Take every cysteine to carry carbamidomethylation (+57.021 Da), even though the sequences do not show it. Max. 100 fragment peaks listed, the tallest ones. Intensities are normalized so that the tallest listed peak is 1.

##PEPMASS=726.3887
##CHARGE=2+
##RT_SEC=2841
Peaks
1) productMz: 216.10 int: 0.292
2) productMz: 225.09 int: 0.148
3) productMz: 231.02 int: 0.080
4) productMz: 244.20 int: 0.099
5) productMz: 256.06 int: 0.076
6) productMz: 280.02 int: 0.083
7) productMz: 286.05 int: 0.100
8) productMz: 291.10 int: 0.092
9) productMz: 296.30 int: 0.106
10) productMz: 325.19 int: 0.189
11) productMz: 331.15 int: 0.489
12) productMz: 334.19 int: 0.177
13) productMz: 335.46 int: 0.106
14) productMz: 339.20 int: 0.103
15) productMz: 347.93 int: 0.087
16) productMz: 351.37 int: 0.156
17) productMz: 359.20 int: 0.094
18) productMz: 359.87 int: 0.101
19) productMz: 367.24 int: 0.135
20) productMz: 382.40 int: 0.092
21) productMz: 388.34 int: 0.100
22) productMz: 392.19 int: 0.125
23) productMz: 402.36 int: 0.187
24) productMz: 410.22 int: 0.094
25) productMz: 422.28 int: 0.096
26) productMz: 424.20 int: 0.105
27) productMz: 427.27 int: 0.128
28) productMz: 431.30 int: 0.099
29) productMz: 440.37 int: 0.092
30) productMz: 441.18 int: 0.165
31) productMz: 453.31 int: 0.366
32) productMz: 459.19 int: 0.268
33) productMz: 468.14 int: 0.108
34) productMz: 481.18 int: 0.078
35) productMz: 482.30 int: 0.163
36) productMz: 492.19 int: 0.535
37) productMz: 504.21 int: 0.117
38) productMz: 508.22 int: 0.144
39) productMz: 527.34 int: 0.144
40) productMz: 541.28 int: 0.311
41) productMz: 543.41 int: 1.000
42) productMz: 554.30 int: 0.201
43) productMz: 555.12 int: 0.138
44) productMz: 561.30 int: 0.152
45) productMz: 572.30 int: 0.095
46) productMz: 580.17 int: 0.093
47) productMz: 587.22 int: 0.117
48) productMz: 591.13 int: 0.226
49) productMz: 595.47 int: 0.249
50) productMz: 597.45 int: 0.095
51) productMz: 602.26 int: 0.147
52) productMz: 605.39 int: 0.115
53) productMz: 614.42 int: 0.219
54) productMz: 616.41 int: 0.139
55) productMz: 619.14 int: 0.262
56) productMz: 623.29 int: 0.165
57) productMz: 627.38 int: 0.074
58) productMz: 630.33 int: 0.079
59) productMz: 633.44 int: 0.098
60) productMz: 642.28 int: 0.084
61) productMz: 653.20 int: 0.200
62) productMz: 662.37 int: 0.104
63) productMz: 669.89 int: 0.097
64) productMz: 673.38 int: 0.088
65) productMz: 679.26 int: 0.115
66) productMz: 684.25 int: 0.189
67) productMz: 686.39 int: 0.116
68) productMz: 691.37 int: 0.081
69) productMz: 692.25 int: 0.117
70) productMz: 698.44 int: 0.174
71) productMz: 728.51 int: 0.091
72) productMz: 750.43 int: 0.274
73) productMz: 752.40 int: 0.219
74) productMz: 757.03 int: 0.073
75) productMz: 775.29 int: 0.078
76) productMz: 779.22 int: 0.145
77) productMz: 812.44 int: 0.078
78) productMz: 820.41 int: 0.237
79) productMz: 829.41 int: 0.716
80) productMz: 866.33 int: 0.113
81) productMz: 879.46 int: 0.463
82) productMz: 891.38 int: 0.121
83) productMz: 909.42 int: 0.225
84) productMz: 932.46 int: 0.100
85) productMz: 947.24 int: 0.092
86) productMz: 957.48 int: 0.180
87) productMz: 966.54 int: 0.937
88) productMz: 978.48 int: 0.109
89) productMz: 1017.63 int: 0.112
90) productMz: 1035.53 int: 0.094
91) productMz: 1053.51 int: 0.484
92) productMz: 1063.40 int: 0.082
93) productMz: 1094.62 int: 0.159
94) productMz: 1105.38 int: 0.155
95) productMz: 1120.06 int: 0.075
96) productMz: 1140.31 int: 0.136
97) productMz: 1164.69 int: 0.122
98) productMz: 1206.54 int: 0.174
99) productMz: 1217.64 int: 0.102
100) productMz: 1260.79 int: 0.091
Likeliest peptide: IGEVSHTNAPTVAR
Chance of being right: 99%
Modified residues: none
Formula: C61H102N20O21
Precursor error: +6.9 ppm
Matched intensity: 28%
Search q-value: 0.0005
Residues the ladder does not order: G2-V4, P10-V12, A13-R14
Marked peaks: 543.41 [y5] | 966.54 [y9] | 829.41 [y8] | 1053.51 [y10] | 820.41 [b8-H2O] | 909.42 [b9] | 614.42 [y6] | 1206.54 [b12] | 623.29 [b6] | 527.34 [y10++] | 605.39 [b6-H2O] | 669.89 [y13++] | 1035.53 [y10-H2O] | 728.51 [y7] | 630.33 [b13-H2O++] | 812.44 [y8-NH3]

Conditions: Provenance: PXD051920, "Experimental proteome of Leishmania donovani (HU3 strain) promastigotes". This sample is of Leishmania donovani origin. Experimental condition: strain: HU3; material: promastigote cells; time: mid-logarithmic growth phase; medium: RPMI with 10% fetal bovine serum and hemin. Proteins were proteolysed with trypsin. Spectrometer: LTQ Orbitrap Velos. Expect fragment mass errors of up to 0.5 m/z.